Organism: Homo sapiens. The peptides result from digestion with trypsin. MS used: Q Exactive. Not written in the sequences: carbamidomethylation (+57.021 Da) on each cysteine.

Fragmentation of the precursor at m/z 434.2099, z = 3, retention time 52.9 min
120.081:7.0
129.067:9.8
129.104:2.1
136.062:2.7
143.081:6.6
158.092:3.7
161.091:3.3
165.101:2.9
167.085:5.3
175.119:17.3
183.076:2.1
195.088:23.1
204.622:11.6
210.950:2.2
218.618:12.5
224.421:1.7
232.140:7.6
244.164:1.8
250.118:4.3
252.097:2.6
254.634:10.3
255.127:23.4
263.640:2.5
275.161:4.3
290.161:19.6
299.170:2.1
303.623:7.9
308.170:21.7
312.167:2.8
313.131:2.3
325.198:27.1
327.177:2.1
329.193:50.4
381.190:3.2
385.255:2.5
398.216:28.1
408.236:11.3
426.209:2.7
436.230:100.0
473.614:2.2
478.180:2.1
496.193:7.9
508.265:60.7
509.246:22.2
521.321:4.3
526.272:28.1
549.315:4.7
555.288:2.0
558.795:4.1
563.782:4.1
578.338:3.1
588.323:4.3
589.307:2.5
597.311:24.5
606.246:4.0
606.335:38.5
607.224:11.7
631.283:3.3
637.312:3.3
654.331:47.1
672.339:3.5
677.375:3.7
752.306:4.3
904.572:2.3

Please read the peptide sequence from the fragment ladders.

Given a precursor m/z of 434.2099 and a charge of 3+, the neutral mass equals 1299.608 Da.

With water plus a proton (19.018) as the starting point, the y ladder from the C-terminus reads:
y1 175.119: +156.101 = R
y2 232.140: +57.021 = G
y3 329.193: +97.053 = P
y4 496.193: +167.000 = S(+79.97)
y? 752.306: +256.113 = maybe Q + Q
Spacing between the final y ion and MH+: 548.31 = residues left unassigned

Here is the b series, read from the N-terminus and starting from a proton (1.007):
b2 195.088: +194.081 = a gap consistent with G + H
b3 308.170: +113.082 = L/I
b4 436.230: +128.060 = Q
b5 549.315: +113.085 = L/I
b6 606.335: +57.020 = G
b7 677.375: +71.040 = A

Given the precursor mass, the b ion at 677.375 and the y ion at 496.193 break bonds that are 128.05 apart: Q

Result: {194.081}LQLGAQS(+79.97)PGR, incomplete where a mass is shown. I and L are not distinguished.

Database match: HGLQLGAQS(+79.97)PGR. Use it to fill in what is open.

- HG: calculated 194.080, observed 194.081
Whole peptide: calculated 1299.608 Da, measured 1299.608.

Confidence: firm
Ion assignments: y1 = 175.119 | y2 = 232.140 | y3 = 329.193 | y3^2 = 165.101 | y4 = 496.193 | y7 = 752.306 | b2 = 195.088 | b3 = 308.170 | b4 = 436.230 | b4^2 = 218.618 | b5 = 549.315 | b5^2 = 275.161 | b6 = 606.335 | b7 = 677.375 | y1-NH3 = 158.092 | y3-NH3 = 312.167 | y4-H3PO4 = 398.216 | y4-H2O = 478.180 | y5-H3PO4 = 526.272 | y5-H2O = 606.246 | y5-NH3 = 607.224 | y5-H3PO4^2 = 263.640 | y5-H2O^2 = 303.623 | y6-H3PO4 = 597.311 | y7-H3PO4 = 654.331 | b3-H2O = 290.161 | b6-H2O = 588.323 | b6-NH3 = 589.307 | a4 = 408.236 | a5 = 521.321 | a6 = 578.338 | int. GA = 129.067 | int. GLQ = 299.170